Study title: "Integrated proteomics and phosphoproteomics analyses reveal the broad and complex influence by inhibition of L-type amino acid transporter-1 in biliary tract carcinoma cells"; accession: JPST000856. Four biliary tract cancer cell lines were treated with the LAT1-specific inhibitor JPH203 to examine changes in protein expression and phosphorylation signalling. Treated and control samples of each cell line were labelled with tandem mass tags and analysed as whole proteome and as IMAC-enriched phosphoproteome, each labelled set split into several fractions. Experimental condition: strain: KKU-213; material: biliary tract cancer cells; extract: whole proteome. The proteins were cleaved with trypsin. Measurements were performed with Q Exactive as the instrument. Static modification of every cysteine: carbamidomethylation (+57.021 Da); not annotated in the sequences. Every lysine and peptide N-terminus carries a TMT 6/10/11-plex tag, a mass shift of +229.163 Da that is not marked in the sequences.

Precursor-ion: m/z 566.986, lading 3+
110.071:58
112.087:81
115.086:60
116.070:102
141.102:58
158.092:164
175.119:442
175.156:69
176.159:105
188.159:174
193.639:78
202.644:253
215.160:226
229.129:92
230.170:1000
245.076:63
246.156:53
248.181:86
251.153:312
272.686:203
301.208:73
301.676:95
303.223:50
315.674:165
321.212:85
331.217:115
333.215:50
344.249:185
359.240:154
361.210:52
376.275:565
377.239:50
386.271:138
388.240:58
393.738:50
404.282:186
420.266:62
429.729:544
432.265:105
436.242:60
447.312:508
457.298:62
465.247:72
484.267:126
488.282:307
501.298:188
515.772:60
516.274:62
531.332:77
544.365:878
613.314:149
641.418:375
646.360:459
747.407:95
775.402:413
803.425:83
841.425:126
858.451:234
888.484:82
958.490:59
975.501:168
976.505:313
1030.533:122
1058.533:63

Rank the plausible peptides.
1) RN(deam)EIDAEPPAK | 99%

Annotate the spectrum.
230.170,cleaved tag
544.365,y3
376.275,y1
429.729,b5^2
447.312,y2
641.418,y4
251.153,b2^2
858.451,b5
272.686,y3^2
501.298,b2
315.674,b3^2
613.314,b3-NH3
386.271,b1
484.267,b2-NH3
841.425,b5-NH3
1030.533,a7
321.212,y4^2
112.087,R-NH3 immonium
193.639,b1^2
465.247,b6^2
245.076,internal N(deam)E
1058.533,b7

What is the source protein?
Ribosome biogenesis protein BRX1 homolog (BRIX1, Q8TDN6), residues 21 to 31.